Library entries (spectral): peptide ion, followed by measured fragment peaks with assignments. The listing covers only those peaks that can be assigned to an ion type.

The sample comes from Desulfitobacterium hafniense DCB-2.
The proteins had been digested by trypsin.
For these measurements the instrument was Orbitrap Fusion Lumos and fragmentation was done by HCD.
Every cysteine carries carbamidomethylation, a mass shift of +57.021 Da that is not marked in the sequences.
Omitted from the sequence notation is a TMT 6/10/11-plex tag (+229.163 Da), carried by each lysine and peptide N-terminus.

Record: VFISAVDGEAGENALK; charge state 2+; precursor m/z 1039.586
120.081: 25 = Imm-F
187.072: 25 = internal-GE
230.171: 999 = intact tag
233.166: 39 = internal-FI-CO
258.109: 20 = internal-GEA
261.161: 24 = internal-FI
301.115: 23 = internal-GEN
301.245: 391 = a1
302.099: 29 = internal-DGE
329.240: 666 = b1
330.182: 21 = internal-FIS-H2O
348.193: 17 = internal-FIS
372.153: 39 = internal-AGEN
373.137: 24 = internal-DGEA
373.173: 20 = internal-SAVD
376.278: 442 = y1
448.314: 144 = a2
476.309: 801 = b2
489.362: 207 = y2
560.400: 156 = y3
589.394: 363 = b3
648.432: 44 = a4
657.417: 32 = y4-NH3
658.416: 93 = b4-H2O
674.443: 177 = y4
676.427: 393 = b4
719.469: 72 = a5
729.453: 103 = b5-H2O
747.464: 292 = b5
803.487: 44 = y5
818.538: 36 = a6
846.533: 154 = b6
860.508: 159 = y6
931.545: 153 = y7
961.560: 267 = b7
1018.582: 61 = b8
1060.588: 30 = y8
1099.600: 21 = y9-H2O
1100.585: 26 = y9-NH3
1117.610: 244 = y9
1147.625: 120 = b9
1215.613: 19 = y10-NH3
1218.662: 51 = b10
1232.637: 106 = y10
1275.684: 29 = b11
1331.706: 55 = y11
1402.743: 41 = y12
1404.727: 35 = b12
1489.776: 70 = y13
1518.770: 34 = b13
1589.808: 18 = b14
1602.860: 23 = y14
1749.929: 24 = y15
Conf.: firm